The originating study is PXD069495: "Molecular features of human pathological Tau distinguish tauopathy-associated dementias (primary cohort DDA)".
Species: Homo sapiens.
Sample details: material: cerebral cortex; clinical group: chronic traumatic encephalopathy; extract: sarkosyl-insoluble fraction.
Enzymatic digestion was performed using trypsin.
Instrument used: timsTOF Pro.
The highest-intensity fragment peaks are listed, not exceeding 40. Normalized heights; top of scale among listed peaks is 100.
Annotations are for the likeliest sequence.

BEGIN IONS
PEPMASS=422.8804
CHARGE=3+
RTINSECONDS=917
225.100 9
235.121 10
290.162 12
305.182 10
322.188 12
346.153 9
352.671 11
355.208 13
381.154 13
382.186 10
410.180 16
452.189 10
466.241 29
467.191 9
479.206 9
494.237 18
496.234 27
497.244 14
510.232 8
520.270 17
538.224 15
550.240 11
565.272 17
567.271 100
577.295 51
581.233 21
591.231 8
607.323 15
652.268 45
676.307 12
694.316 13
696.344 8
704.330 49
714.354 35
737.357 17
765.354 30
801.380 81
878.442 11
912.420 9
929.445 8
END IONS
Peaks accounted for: 225.100 b2; 235.121 PH internal; 322.188 y2; 352.671 y5^2; 466.241 b4; 479.206 y3-NH3; 496.234 y3; 550.240 y4-NH3; 567.271 y4; 704.330 y5; 801.380 y6; 912.420 y7-NH3; 929.445 y7
Best hit: HSLQPHAC[+71.0371]FR
Confidence: 99%
Molecular formula: C55H83N19O14S; Theoretical neutral mass: 1265.6088 Da; Explained intensity: 44%; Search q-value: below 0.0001; Protein's organism: Homo sapiens; Precursor neutral mass: 1265.619 Da; Cleavage: one end was not made by the enzyme; Order not fixed by the main ion series: H1-S2, F9-R10